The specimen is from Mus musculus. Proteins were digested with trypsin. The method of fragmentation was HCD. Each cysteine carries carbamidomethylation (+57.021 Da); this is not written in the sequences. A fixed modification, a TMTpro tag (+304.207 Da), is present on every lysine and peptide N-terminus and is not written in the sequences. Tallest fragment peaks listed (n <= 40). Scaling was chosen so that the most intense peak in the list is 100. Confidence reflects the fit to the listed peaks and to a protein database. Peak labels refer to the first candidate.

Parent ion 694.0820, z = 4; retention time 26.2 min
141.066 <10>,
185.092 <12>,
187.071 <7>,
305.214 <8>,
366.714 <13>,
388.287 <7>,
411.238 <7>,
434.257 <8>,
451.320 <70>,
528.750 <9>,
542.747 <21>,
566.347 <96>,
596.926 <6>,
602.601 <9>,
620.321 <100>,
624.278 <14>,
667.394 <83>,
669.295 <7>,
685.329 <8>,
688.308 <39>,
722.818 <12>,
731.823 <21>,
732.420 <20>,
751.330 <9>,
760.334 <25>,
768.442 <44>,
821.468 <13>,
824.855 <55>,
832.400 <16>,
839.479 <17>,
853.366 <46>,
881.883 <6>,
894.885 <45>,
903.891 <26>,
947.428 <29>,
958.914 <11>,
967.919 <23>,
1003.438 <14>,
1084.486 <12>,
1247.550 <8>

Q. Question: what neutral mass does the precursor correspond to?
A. 2772.299 Da, which is the difference m/z − 1.00728 multiplied by 4.

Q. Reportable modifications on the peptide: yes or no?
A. No.

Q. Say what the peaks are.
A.
187.071  int. AD
305.214  whole tag
411.238  y5-H2O(2+)
434.257  b1
451.320  y1
542.747  b7(2+)
566.347  y2
620.321  b3
624.278  b8(2+)
667.394  y3
688.308  b9(2+)
722.818  b10-H2O(2+)
731.823  b10(2+)
751.330  b11-H2O(2+)
760.334  b11(2+)
768.442  y4
821.468  y5-H2O
824.855  b12(2+)
832.400  b5
839.479  y5
853.366  b13(2+)
894.885  b14-H2O(2+)
903.891  b14(2+)
947.428  b6
958.914  b15-H2O(2+)
967.919  b15(2+)
1003.438  b16(2+)
1084.486  b7
1247.550  b8

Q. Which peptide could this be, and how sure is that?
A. EADPDDHYQSGEGTQATTDK
Chance of being right: 0.99
Alternatives: none found

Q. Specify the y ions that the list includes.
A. y1, y2, y3, y4 and y5.